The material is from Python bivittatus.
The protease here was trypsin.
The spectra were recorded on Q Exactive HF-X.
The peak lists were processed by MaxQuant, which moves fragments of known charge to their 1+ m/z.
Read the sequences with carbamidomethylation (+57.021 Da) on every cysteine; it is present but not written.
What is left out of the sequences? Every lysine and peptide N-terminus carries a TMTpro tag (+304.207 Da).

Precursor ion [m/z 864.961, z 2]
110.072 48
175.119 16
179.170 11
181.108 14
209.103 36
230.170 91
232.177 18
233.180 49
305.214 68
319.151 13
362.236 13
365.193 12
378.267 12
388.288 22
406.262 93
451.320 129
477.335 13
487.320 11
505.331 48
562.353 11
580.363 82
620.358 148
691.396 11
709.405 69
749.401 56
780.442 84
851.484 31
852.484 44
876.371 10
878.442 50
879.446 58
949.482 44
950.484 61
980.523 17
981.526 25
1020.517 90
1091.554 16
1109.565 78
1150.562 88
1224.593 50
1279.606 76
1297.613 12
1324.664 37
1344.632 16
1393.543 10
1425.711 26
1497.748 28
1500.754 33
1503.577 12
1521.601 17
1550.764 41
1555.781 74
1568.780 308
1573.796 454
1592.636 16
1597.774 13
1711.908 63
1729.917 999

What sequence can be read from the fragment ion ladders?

Precursor: m/z 864.961; charge: 2+; neutral mass: 1727.907 Da.

Reading the y ions from the C-terminus, with water plus a proton (19.018) as the start:
y1 451.320: +432.302 = K(+304.21)
y2 580.363: +129.043 = E
y3 709.405: +129.042 = E
y4 780.442: +71.037 = A
y5 851.484: +71.042 = A
y6 980.523: +129.039 = E
y7 1109.565: +129.042 = E
y8 1224.593: +115.028 = D
Mass difference, last y ion to MH+: 504.32 = possibly L/I + S, or T + V, after taking off the terminal +304.21

b-ion series, N-terminus onward, starting at 1.007 (a proton):
b1 406.262: +405.255 = T with the terminal +304.21
b2 505.331: +99.069 = V
b3 620.358: +115.027 = D
b4 749.401: +129.043 = E
b5 878.442: +129.041 = E
b6 949.482: +71.040 = A
b7 1020.517: +71.035 = A
The gap from the last b ion to the whole peptide (MH+, less water) is 690.39, which corresponds to residues not identified by this step

TVDEEAAEEK matches; calculated mass 1727.907 Da.

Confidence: very strong
Assignments:
| m/z | ion |
|---|---|
| 620.358 | b3 |
| 451.320 | y1 |
| 406.262 | b1 |
| 1020.517 | b7 |
| 780.442 | y4 |
| 580.363 | y2 |
| 1109.565 | y7 |
| 709.405 | y3 |
| 305.214 | intact tag |
| 749.401 | b4 |
| 878.442 | b5 |
| 1224.593 | y8 |
| 505.331 | b2 |
| 949.482 | b6 |
| 851.484 | y5 |
| 980.523 | y6 |
| 1091.554 | y7-H2O |
| 477.335 | a2 |
| 378.267 | a1 |
| 487.320 | b2-H2O |
| 562.353 | y2-H2O |
| 691.396 | y3-H2O |